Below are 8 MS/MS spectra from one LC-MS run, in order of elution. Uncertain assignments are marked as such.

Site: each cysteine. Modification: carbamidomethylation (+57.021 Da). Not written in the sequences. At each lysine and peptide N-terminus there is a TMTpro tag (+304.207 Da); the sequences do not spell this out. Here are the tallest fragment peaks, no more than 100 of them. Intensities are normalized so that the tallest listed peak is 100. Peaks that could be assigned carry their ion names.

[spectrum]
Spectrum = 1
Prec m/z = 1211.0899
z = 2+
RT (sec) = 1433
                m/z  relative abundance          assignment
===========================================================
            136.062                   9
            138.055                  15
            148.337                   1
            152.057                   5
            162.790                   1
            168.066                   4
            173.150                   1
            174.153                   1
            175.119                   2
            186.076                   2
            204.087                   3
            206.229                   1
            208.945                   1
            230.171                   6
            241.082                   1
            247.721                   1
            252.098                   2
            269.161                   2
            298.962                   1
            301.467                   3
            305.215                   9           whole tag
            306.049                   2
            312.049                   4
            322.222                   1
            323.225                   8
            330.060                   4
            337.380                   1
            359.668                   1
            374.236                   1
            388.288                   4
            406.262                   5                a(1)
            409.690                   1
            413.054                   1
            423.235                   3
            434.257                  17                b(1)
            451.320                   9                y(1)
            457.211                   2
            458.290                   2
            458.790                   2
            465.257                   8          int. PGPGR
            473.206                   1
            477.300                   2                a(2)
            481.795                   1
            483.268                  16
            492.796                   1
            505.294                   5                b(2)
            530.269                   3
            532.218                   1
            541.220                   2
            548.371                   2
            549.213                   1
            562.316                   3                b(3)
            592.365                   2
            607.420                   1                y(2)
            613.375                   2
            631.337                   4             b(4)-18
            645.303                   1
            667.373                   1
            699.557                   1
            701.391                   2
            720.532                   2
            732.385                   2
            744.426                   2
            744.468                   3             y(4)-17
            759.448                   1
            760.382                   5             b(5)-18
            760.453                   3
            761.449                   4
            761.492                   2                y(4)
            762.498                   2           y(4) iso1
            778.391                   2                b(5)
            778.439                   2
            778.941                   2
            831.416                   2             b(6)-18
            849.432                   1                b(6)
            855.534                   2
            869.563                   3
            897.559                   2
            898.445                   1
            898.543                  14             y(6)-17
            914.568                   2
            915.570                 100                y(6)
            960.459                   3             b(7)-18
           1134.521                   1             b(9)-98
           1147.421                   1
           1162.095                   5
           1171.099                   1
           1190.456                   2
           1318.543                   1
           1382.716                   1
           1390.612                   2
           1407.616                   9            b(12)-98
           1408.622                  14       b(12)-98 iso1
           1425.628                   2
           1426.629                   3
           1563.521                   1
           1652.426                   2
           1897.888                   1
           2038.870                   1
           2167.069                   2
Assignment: EAGSEAES[+79.9663]SSADPGPGRK at M+1
Estimated confidence: low, 50%
Also possible: EAGSEAESS[+79.9663]SADPGPGRK at M+1, very low, 25%; EAGSEAESSS[+79.9663]ADPGPGRK at M+1, very low, 15%; EAGS[+79.9663]EAESSSADPGPGRK at M+1, very low, 5%
Same sequence; the site is what is uncertain.

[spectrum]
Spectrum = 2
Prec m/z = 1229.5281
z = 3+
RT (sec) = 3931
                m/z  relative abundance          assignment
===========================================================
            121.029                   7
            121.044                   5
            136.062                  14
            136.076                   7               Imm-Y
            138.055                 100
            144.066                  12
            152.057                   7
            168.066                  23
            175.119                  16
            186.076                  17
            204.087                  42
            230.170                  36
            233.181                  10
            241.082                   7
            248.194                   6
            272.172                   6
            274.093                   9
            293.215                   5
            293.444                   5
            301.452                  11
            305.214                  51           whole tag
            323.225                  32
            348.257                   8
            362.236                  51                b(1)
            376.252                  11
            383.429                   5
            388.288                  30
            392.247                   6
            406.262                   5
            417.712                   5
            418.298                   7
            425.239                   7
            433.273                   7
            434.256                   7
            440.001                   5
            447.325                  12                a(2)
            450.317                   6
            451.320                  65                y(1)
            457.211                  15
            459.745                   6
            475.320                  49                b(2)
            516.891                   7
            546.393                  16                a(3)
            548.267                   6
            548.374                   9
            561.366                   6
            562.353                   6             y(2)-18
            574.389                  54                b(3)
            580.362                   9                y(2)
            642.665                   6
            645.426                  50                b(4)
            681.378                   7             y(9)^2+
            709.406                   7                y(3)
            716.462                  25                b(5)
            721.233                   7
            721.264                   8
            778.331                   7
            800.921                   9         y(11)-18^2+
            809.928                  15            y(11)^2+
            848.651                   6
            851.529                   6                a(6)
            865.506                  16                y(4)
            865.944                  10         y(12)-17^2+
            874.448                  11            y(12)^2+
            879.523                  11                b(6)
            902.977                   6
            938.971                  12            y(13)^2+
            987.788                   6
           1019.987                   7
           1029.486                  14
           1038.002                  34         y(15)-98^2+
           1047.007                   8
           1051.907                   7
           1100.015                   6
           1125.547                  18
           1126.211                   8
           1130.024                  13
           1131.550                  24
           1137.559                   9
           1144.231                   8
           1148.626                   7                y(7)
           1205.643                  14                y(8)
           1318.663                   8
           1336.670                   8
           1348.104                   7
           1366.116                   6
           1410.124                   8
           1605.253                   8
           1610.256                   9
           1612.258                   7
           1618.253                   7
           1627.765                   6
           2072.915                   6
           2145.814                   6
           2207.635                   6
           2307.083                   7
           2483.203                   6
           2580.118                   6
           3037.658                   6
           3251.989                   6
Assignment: GLVAAYS[+79.9663]GES[+79.9663]DS[+79.9663]EEEQERGGPEREEK
Estimated confidence: moderate, 80%
Also possible: GLVAAY[+79.9663]S[+79.9663]GESDS[+79.9663]EEEQERGGPEREEK, very low, 5%
Same sequence; the site is what is uncertain.

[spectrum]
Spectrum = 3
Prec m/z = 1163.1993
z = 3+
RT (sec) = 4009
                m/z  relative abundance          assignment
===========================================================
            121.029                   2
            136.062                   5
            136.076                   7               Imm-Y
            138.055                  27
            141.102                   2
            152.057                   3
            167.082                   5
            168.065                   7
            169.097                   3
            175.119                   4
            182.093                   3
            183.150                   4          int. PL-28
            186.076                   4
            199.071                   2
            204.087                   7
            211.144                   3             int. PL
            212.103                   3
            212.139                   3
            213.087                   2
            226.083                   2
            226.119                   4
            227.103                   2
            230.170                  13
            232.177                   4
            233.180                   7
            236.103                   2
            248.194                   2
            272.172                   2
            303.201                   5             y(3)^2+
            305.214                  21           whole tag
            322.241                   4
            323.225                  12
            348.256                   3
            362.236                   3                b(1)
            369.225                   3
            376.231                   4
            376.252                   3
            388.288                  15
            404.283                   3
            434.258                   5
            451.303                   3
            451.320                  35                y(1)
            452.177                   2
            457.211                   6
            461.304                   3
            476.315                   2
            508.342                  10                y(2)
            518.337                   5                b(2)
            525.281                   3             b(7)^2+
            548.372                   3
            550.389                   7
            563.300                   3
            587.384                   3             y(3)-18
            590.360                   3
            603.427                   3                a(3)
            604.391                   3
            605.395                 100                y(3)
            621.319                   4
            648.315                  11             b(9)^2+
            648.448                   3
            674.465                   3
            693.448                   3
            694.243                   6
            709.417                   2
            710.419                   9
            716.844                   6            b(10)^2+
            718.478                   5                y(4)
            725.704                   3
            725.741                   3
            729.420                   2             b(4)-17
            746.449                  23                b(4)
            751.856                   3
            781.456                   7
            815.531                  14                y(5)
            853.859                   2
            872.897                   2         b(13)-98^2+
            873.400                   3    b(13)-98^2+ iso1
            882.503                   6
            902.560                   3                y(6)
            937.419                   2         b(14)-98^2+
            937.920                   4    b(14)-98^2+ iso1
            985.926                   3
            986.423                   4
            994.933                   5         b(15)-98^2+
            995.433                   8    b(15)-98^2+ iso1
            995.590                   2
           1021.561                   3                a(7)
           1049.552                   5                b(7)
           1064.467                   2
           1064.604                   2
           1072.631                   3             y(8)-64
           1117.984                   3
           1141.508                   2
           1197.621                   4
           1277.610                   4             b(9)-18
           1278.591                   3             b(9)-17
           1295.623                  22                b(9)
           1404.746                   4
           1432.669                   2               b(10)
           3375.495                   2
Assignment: GRLDSSEMDHS[+79.9663]ENEDYTM[+15.9949]SSPLPGK at M+1
Estimated confidence: very high, 99%
Also possible: nothing close
Formula: C129[13C]14H227N34[15N]4O56PS2; Intensity explained: 54%

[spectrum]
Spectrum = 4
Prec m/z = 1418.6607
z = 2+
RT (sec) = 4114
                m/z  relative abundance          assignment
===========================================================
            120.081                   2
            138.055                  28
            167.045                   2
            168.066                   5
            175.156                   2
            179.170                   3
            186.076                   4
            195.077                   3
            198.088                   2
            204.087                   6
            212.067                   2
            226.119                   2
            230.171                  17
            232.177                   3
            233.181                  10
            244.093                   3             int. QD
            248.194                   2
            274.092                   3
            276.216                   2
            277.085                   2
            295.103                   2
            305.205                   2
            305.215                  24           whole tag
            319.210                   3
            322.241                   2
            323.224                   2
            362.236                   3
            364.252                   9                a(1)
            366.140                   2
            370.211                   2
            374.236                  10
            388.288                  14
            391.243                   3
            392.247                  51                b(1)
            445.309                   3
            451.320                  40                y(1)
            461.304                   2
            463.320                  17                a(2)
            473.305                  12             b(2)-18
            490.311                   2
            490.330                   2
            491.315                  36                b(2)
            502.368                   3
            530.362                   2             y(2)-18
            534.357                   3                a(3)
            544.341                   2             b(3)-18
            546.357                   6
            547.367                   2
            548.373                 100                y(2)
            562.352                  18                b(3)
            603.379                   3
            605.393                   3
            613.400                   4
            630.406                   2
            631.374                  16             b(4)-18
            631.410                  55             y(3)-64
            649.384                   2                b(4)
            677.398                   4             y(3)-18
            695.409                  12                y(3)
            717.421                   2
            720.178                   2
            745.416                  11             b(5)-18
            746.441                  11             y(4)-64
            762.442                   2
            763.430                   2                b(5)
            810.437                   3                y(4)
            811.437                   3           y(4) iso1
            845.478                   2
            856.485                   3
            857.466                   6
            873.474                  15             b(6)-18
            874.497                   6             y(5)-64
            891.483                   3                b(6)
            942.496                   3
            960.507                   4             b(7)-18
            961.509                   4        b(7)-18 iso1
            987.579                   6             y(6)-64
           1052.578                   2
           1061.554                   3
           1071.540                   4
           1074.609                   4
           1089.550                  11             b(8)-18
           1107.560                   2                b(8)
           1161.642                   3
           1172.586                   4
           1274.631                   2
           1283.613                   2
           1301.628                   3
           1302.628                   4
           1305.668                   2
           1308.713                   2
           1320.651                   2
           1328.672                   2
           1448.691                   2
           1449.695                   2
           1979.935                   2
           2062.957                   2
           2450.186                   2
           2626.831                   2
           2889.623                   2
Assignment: SVASNQSEMEYSS[+79.9663]LQDM[+15.9949]PK at M+1
Estimated confidence: low, 45%
Also possible: SVASNQSEMEYS[+79.9663]SLQDM[+15.9949]PK at M+1, low, 40%; SVASNQSEMEY[+79.9663]SSLQDM[+15.9949]PK at M+1, very low, 10%; SVASNQS[+79.9663]EMEYSSLQDM[+15.9949]PK at M+1, very low, 5%
Same sequence; the site is what is uncertain.

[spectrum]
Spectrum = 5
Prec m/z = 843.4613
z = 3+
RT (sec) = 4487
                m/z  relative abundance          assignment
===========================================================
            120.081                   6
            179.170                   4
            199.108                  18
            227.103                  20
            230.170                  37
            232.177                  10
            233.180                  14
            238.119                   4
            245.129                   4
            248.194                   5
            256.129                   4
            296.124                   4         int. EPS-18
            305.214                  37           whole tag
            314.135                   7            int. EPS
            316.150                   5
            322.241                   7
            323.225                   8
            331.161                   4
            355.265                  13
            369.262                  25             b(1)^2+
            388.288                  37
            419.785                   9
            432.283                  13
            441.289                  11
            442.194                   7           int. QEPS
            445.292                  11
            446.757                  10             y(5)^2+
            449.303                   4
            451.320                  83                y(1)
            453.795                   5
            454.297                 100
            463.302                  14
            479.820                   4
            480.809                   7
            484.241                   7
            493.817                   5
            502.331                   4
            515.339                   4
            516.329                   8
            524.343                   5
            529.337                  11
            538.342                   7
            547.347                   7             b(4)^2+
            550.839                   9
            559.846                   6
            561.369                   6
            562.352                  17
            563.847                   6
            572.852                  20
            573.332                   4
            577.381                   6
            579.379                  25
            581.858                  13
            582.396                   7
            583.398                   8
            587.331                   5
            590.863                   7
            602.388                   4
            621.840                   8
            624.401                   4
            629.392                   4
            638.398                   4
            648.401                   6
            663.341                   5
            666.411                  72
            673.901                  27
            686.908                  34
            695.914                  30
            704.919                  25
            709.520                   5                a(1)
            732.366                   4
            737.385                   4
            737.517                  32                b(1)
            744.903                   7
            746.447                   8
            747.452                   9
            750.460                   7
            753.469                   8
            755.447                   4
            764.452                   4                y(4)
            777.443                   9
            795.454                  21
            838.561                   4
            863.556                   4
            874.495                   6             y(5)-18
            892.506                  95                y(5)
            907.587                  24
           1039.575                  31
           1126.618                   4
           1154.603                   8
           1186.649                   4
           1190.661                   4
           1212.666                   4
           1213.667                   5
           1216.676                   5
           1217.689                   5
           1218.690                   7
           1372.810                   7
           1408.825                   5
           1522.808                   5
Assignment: KVEQEGY[+79.9663]LQEPSK at M+1
Estimated confidence: very high, 99%
Also possible: nothing close
Formula: C91[13C]21H183N20[15N]6O36P; Intensity explained: 24%

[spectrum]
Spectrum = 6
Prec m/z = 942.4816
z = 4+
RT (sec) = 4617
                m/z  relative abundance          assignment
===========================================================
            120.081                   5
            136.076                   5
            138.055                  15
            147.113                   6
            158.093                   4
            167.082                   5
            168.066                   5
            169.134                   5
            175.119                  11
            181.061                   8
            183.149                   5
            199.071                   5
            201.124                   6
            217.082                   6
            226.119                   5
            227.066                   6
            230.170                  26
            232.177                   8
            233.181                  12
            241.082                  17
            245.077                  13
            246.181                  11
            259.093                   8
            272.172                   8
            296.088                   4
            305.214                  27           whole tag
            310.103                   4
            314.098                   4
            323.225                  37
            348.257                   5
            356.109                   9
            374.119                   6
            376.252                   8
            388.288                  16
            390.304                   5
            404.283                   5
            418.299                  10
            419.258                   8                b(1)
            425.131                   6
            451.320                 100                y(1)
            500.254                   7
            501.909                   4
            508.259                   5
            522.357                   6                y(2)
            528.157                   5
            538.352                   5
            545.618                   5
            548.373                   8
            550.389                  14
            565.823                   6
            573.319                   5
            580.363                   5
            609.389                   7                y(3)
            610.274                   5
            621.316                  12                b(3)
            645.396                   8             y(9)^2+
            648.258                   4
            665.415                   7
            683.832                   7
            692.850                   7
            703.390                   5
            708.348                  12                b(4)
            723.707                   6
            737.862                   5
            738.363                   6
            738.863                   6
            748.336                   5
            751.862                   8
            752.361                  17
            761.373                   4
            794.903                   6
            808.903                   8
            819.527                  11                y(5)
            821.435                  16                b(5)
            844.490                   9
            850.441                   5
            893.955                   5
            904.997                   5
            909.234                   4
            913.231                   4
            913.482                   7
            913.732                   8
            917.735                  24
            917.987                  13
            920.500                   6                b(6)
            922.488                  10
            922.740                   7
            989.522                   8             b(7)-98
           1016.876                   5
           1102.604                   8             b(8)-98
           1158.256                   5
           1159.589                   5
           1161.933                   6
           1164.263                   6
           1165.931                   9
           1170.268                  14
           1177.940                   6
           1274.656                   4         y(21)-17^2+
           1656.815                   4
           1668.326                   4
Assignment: NSDSIVS[+79.9663]LPQSDRSSSSSQESLNRPLSAK at M+2
Estimated confidence: low, 40%
Also possible: NSDSIVSLPQS[+79.9663]DRSSSSSQESLNRPLSAK at M+2, very low, 10%; NSDSIVSLPQSDRS[+79.9663]SSSSQESLNRPLSAK at M+2, very low, 5%; NSDSIVSLPQSDRSSS[+79.9663]SSQESLNRPLSAK at M+2, very low, 5%
Same sequence; the site is what is uncertain.

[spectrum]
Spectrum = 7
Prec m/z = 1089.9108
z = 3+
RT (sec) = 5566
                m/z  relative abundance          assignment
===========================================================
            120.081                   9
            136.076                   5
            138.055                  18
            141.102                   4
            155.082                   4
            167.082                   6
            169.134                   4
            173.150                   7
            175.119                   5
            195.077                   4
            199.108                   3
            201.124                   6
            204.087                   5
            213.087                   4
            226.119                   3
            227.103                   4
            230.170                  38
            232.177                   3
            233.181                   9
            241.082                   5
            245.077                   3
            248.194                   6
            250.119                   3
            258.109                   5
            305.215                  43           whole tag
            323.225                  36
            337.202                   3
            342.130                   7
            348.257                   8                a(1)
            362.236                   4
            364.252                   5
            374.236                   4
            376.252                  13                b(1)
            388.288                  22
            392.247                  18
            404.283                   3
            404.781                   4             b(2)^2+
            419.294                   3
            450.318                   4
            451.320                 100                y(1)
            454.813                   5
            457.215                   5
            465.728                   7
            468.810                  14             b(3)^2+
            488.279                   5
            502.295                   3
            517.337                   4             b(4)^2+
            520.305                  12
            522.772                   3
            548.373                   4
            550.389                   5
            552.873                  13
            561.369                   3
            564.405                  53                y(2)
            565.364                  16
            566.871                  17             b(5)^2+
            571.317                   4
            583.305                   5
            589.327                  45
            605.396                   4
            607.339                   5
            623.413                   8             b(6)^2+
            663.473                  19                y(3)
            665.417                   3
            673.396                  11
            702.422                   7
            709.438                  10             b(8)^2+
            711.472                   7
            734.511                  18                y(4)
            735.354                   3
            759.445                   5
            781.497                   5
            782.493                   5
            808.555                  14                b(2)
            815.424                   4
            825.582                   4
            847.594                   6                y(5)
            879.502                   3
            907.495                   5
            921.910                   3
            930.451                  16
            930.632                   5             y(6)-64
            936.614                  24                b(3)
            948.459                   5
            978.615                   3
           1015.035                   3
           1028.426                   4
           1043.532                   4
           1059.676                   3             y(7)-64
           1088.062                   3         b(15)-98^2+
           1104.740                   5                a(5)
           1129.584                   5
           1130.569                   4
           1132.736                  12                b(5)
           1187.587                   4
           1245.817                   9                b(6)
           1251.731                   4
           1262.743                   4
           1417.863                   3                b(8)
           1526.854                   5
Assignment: AKQPVIGDQNSDS[+79.9663]DEM[+15.9949]LAVLK at M+1
Estimated confidence: low, 55%
Also possible: AKQPVIGDQNS[+79.9663]DSDEM[+15.9949]LAVLK at M+1, low, 40%
Same sequence; the site is what is uncertain.

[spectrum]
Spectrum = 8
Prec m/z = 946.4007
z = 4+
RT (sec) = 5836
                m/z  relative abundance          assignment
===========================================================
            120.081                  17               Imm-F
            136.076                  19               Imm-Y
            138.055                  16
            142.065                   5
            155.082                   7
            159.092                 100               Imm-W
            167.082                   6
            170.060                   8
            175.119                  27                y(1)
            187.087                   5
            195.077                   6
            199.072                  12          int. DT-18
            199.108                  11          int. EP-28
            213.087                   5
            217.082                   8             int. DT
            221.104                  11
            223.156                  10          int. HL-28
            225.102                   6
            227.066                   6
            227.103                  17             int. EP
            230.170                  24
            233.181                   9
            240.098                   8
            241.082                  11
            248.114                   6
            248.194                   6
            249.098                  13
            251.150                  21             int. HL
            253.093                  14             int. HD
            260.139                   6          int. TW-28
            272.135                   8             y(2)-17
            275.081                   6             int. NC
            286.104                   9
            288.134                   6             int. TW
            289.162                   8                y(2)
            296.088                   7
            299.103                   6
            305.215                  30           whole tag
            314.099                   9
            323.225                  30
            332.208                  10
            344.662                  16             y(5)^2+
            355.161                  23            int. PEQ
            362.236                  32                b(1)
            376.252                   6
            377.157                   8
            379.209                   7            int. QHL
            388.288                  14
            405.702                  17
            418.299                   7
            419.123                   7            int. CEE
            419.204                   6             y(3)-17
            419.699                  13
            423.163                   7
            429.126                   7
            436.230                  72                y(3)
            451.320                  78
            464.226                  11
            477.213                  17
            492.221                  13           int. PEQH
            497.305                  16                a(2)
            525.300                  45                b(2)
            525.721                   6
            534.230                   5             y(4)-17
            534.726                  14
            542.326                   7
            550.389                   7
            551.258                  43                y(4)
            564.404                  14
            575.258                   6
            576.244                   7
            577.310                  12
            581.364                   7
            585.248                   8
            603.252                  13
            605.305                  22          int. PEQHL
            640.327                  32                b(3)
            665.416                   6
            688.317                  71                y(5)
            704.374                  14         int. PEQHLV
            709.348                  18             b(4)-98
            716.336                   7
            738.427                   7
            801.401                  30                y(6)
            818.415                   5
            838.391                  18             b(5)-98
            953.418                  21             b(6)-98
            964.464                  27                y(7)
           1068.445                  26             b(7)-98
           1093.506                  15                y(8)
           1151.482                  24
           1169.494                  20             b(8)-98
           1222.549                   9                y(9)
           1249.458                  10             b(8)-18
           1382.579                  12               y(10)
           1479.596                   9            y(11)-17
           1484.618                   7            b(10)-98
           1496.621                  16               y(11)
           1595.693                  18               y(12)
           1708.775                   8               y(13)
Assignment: GYDS[+79.9663]EDDTWEPEQHLVNCEEYIHDFNR at M+1
Estimated confidence: very high, 99%
Also possible: nothing close
Formula: C154[13C]7H227N40[15N]2O60PS; Intensity explained: 64%

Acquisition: The sample was taken from Mus musculus. The study looks for mechanisms of therapeutic escape in CRLF2-rearranged Ph-like acute lymphoblastic leukemia patient-derived xenografts treated in vivo with the JAK inhibitor ruxolitinib. Leukemia cells harvested at five treatment timepoints from two xenograft models were combined in one TMT16 phosphoproteomics pool. The pool was fractionated, and each run is one fraction. Experimental condition: run type: fraction series; material: leukemia cells from xenograft; health: CRLF2-rearranged Ph-like B-cell acute lymphoblastic leukemia; treatment: ruxolitinib in vivo; extract: TiO2 phosphopeptide enrichment; mixed channels: ruxolitinib 0, 3, 7, 28, 56 days in two xenograft models; fraction: 17. Protease: trypsin. Precursors were fragmented using HCD; instrument: Q Exactive HF.